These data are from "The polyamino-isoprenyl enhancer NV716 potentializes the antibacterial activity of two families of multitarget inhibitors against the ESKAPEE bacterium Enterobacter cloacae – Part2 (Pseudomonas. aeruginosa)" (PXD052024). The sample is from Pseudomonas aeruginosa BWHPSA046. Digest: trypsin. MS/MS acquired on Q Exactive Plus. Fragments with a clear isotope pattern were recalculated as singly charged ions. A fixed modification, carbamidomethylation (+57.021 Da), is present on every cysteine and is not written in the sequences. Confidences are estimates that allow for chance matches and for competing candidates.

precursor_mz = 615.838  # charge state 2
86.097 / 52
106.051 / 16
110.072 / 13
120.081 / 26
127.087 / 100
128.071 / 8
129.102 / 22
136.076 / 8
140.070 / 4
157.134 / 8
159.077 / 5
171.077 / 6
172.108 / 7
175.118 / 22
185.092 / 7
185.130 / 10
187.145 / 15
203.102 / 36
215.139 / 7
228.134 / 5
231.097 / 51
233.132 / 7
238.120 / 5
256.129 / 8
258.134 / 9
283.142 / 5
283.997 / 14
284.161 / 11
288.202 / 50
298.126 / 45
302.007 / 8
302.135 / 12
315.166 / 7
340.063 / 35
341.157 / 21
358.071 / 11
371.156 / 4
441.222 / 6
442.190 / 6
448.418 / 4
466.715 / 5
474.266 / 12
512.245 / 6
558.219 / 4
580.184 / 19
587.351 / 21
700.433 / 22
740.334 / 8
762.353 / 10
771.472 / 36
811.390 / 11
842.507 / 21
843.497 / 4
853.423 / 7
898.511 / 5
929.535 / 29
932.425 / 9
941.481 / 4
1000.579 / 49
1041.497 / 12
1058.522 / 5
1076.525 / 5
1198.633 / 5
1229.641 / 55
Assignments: 175.118 (y(1) +R), 288.202 (y(2) +I), 474.266 (y(4) +AD), 587.351 (y(5) +I), 700.433 (y(6) +I), 771.472 (y(7) +A), 842.507 (y(8) +A), 929.535 (y(9) +S), 1000.579 (y(10) +A), 231.097 (b(2) +TE), 302.135 (b(3) +A), 371.156 (b(4)-H2O), 442.190 (b(5)-H2O), 203.102 (a(2)), 86.097 (imm. L/I)
Candidate: TEASAAIIADIR (99%)
Chemical formula: C52H91N15O19 | Theoretical neutral mass: 1229.6616 Da | Explained intensity: 40% | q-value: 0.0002 | Taxon: Pseudomonas aeruginosa | Neutral mass: 1229.661 Da